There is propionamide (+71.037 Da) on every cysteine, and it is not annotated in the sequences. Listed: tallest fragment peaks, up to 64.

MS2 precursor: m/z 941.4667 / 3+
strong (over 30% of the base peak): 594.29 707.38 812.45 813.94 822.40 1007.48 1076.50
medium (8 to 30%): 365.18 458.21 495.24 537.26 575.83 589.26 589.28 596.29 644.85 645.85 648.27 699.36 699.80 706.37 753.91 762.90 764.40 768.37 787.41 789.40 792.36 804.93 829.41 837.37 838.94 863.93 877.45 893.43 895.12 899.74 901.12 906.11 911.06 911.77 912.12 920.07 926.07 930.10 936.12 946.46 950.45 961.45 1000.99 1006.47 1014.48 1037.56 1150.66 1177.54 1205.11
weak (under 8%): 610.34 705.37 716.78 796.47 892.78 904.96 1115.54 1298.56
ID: not identified
Precursor neutral mass: 2821.378 Da

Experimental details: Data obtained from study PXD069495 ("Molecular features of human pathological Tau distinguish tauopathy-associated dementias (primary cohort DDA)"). Organism of origin: Homo sapiens. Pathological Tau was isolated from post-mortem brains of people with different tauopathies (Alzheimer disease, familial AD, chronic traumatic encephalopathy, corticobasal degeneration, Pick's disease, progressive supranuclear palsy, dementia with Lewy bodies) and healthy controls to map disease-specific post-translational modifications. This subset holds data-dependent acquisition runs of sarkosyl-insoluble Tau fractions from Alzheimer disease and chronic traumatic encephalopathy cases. Sample details: material: cerebral cortex; clinical group: chronic traumatic encephalopathy; extract: sarkosyl-insoluble fraction. Cleaved with trypsin. The instrument was timsTOF Pro.